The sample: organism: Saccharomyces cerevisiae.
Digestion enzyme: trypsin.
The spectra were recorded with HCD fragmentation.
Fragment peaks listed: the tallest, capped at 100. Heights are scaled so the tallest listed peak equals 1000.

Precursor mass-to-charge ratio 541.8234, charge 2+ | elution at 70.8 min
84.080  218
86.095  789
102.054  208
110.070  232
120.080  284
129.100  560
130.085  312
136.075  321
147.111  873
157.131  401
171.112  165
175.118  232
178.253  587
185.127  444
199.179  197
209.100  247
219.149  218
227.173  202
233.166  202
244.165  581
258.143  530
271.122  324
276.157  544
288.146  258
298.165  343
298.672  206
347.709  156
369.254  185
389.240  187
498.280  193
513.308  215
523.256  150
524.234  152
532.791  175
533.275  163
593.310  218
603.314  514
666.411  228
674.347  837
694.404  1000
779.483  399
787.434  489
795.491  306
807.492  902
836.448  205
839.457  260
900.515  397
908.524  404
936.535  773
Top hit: MRPLPVLEK (confidence 0.98)
Modified residues: none
Monoisotopic mass: 1081.6318 Da
Precursor error: +0.4 ppm
Explained intensity: 46%
Neutral mass: 1081.632 Da
Matched peaks:
| m/z | ion |
|---|---|
| 84.080 | Imm-K-17 |
| 86.095 | Imm-L/I |
| 102.054 | Imm-E |
| 129.100 | y1-18 |
| 130.085 | y1-17 |
| 147.111 | y1 |
| 258.143 | y2-18 |
| 271.122 | b2-17 |
| 276.157 | y2 |
| 288.146 | b2 |
| 347.709 | b6(2+) |
| 389.240 | y3 |
| 498.280 | b4 |
| 666.411 | a6 |
| 694.404 | b6 |
| 795.491 | y7 |
| 807.492 | b7 |
| 936.535 | b8 |